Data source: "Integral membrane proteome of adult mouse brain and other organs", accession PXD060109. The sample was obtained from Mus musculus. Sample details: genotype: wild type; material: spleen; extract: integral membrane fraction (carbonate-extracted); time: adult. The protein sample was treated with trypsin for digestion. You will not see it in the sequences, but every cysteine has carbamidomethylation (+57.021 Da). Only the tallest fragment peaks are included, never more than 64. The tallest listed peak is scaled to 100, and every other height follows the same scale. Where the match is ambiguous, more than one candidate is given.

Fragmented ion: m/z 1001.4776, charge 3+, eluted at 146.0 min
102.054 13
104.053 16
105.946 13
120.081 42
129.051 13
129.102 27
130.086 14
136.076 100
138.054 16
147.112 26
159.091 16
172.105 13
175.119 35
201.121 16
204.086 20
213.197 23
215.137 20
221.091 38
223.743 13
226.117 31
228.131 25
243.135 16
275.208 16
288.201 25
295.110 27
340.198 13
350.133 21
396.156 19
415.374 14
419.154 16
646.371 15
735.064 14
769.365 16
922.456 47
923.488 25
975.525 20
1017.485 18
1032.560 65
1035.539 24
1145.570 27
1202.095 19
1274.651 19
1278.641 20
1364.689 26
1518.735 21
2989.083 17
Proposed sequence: YGESYLDQILNGMDEELGSLEELEKK, probability 90%
Mods: none; Elemental formula: C130H204N30O49S; Mass error: -0.1 ppm; Share of listed intensity explained: 43%; Bond coverage: 10 of 25; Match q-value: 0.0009; Protein's organism: Mus musculus; Neutral mass: 3001.411 Da; Order not shown by the fragments: Y1-G2, S4-Y5, D7-M13, D14-L17, S19-E21, E22-E24
Ion assignments:
  102.054 Imm-E
  104.053 Imm-M
  129.102 y1-H2O
  130.086 y1-NH3
  136.076 Imm-Y
  147.112 y1
  221.091 b2
  275.208 y2
  350.133 b3
  419.154 b4-H2O
  646.371 y5
  975.525 y8
  1032.560 y9
  1145.570 y20^2
  1202.095 y21^2
  1274.651 y22-H2O^2
  1518.735 y13